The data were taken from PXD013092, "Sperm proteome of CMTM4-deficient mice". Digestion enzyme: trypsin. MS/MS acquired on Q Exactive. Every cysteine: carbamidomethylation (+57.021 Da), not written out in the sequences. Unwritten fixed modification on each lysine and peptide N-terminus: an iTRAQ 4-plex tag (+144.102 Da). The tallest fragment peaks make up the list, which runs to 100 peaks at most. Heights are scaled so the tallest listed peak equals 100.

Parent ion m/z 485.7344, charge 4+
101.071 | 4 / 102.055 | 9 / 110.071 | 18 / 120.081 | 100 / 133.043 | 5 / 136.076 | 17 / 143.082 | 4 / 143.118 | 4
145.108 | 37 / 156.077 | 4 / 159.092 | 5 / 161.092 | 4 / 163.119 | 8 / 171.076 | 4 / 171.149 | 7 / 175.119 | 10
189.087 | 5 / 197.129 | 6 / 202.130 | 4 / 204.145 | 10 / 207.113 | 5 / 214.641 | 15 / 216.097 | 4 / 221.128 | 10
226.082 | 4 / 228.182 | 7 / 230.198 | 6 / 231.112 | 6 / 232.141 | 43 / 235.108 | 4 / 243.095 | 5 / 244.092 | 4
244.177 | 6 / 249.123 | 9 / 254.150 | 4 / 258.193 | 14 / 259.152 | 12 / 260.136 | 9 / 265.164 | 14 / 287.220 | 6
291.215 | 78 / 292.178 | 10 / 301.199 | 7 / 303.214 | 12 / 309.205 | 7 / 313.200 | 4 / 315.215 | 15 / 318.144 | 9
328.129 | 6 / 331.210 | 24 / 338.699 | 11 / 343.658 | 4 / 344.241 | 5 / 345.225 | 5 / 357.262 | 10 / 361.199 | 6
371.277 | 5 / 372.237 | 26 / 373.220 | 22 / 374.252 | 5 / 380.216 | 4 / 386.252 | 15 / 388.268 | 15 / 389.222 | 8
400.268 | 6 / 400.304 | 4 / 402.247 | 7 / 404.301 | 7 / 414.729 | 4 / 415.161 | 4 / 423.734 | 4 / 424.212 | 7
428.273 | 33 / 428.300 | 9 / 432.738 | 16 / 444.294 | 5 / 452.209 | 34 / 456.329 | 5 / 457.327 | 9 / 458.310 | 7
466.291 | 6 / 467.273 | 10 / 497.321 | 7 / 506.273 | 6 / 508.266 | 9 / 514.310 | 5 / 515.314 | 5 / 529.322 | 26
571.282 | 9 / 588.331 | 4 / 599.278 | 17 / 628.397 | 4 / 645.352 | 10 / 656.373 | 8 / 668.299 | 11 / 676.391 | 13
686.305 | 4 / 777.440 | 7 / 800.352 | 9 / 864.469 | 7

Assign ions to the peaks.
y1 +K	291.215
y2 +H	428.273
y2²⁺	214.641
y3 +T	529.322
y3²⁺	265.164
y4 +F	676.391
y4²⁺	338.699
y5 +T	777.440
y5²⁺	389.222
y6 +S	864.469
y6²⁺	432.738
y7²⁺ +F	506.273
b1 +F	292.178
b2 +C	452.209
b3 +F	599.278
b4 +S	686.305
b5 +N	800.352
y5-H2O²⁺	380.216
y6-H2O²⁺	423.734
b4-H2O	668.299
a2	424.212
a3	571.282
internal ST-CO	161.092
internal ST-H2O	171.076
internal ST	189.087
internal FS-CO	207.113
internal NE-CO	216.097
internal TF-CO	221.128
internal NE-H2O	226.082
internal TF-H2O	231.112
internal FS	235.108
internal NE	244.092
internal TF	249.123
immonium E	102.055
immonium H	110.071
immonium F	120.081
immonium C(cam)	133.043
cleaved tag	145.108

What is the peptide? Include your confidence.
FCFSNEFSTFTHK
Est. probability: 99%

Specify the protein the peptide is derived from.
Transmembrane emp24 domain-containing protein 7 (Tmed7, D3YZZ5), residues 108 to 120.

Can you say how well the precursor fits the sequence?
We calculate m/z 485.7367, so the error is -4.8 ppm.